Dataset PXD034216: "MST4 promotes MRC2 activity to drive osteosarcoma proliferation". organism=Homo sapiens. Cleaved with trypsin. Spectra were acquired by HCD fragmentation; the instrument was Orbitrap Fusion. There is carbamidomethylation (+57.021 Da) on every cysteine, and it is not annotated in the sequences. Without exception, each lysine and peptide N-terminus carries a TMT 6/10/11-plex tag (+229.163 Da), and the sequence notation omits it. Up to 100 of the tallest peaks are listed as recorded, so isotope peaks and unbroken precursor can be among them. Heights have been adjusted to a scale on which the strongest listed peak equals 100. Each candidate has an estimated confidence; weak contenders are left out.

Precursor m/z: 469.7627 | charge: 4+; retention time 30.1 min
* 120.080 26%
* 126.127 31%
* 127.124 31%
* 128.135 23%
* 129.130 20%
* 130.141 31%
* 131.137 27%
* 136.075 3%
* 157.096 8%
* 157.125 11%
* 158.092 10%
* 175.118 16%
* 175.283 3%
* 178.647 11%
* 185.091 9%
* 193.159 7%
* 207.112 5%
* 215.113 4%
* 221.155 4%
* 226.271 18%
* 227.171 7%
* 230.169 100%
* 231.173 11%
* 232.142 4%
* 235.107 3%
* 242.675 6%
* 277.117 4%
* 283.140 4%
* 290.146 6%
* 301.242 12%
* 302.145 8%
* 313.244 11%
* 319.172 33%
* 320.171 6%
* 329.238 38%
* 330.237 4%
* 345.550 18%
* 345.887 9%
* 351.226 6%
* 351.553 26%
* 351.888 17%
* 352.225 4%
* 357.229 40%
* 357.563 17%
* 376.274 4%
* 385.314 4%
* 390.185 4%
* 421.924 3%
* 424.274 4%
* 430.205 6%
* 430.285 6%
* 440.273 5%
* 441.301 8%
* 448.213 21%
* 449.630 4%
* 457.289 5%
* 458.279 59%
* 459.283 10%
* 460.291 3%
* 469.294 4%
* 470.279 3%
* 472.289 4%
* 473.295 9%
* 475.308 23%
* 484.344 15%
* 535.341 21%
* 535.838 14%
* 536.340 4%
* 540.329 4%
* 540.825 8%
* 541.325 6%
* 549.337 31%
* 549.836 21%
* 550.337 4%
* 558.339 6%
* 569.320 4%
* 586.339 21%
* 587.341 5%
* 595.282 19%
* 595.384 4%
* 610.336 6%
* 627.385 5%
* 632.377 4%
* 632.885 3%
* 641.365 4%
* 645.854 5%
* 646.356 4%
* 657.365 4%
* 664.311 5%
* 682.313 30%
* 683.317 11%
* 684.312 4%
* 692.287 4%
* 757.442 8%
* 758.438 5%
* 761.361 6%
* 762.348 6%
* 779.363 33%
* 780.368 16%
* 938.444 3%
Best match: VEQAT[-18.0106]KPSFESGR [0.90]
Monoisotopic mass: 1875.0256 Da | Precursor error: -2.1 ppm | Cleavages seen: 11 of 12 | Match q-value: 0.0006 | Neutral mass: 1875.022 Da | Residues the ladder does not order: T5-K6
Fragment ions: [(230.169, "tag ion"), (458.279, "b(2)"), (329.238, "b(1)"), (319.172, "y(3)"), (779.363, "y(7)"), (549.337, "b(6)^2"), (130.141, "tag reporter"), (126.127, "tag reporter"), (127.124, "tag reporter"), (682.313, "y(6)"), (131.137, "tag reporter"), (120.080, "imm(F)"), (128.135, "tag reporter"), (586.339, "b(3)"), (448.213, "y(4)"), (549.836, "b(6)^2 13C"), (129.130, "tag reporter"), (595.282, "y(5)"), (175.118, "y(1)"), (780.368, "y(7) 13C"), (301.242, "a(1)"), (231.173, "tag ion 13C"), (683.317, "y(6) 13C"), (459.283, "b(2) 13C"), (158.092, "y(1)-17"), (185.091, "int. PS"), (540.825, "b(6)-17^2"), (441.301, "int. T[-18.0106]K"), (157.096, "int. PS-28"), (302.145, "y(3)-17"), (761.361, "y(7)-18"), (430.285, "a(2)"), (558.339, "a(3)"), (430.205, "y(4)-18"), (610.336, "y(9)^2"), (541.325, "b(6)-17^2 13C"), (440.273, "b(2)-18"), (587.341, "b(3) 13C"), (207.112, "int. SF-28"), (645.854, "y(10)^2"), (540.329, "b(6)-18^2"), (283.140, "int. QAT[-18.0106]"), (277.117, "int. FE"), (632.377, "b(8)-18^2"), (646.356, "y(10)^2 13C"), (215.113, "y(2)-17"), (232.142, "y(2)"), (390.185, "y(7)^2"), (550.337, "b(6)^2 13C2"), (330.237, "b(1) 13C"), (235.107, "int. SF"), (632.885, "b(8)-18^2 13C")]